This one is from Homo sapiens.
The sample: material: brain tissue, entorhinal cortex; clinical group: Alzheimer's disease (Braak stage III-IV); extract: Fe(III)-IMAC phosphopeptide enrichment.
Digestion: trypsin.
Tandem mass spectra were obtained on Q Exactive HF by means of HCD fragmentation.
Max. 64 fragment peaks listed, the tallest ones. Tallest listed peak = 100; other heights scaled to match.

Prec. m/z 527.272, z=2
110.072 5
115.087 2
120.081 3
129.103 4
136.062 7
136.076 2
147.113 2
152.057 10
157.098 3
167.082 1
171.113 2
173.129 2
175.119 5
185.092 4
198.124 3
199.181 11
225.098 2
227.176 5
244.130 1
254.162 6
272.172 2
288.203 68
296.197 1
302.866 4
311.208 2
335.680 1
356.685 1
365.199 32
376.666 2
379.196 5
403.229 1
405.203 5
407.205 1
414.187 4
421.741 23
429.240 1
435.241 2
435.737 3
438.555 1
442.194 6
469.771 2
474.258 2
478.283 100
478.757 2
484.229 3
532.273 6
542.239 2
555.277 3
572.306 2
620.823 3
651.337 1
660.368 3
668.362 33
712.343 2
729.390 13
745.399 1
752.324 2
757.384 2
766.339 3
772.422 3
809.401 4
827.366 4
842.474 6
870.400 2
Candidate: ILS(ph)KEDIR, probability 0.50; IIS(ph)KEDIR, probability 0.50
The I/L forms fit the peaks equally well.
Neutral mass: 1052.529 Da
Interpreted peaks for the first candidate:
  175.119 y1
  288.203 y2
  403.229 y3
  532.273 y4
  660.368 y5
  827.366 y6
  414.187 y6^2+
  227.176 b2
  766.339 b6
  729.390 y6-H3PO4
  365.199 y6-H3PO4^2+
  842.474 y7-H3PO4
  421.741 y7-H3PO4^2+
  296.197 b3-H3PO4
  668.362 b6-H3PO4
  199.181 a2
  478.283 precursor-H3PO4^2+